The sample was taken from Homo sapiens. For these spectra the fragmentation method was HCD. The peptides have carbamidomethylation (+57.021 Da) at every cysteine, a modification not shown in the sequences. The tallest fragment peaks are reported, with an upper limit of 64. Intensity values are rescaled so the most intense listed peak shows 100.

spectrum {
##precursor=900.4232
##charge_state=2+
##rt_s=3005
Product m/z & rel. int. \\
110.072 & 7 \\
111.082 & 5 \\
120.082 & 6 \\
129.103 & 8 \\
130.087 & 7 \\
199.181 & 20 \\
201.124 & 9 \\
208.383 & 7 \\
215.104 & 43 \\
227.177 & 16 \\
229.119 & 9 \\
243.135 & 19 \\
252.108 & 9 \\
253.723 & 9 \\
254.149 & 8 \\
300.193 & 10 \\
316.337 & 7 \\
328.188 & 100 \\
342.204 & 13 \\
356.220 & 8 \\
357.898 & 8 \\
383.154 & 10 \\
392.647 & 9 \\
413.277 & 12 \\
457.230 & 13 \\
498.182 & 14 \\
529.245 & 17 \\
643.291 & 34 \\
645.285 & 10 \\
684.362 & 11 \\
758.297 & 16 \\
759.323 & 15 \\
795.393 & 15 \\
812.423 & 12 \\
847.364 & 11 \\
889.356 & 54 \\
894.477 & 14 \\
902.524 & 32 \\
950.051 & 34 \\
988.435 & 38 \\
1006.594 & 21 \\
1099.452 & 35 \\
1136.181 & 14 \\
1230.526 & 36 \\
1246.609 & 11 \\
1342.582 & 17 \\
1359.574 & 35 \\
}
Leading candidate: VDILENQVMDNHMEL (99%)
Mods: none
Formula: C75H122N20O27S2
Mass error: +4.9 ppm
Explained intensity: 66%
Protein match: Glutathione S-transferase Mu 5 (GSTM5, P46439)
Position in protein: 97-111
Peak assignments: 110.072 (H immonium) | 199.181 (internal IL-CO) | 201.124 (internal DI-CO) | 215.104 (b2) | 227.177 (internal IL) | 229.119 (internal DI) | 243.135 (y2-H2O) | 252.108 (internal NH) | 300.193 (a3) | 328.188 (b3) | 342.204 (internal DIL) | 356.220 (internal ILE) | 383.154 (internal NHM) | 498.182 (internal MDNH) | 529.245 (y4) | 643.291 (y5) | 684.362 (b6) | 795.393 (b7-NH3) | 812.423 (b7) | 889.356 (y7) | 988.435 (y8) | 1099.452 (y9-NH3) | 1230.526 (y10) | 1359.574 (y11)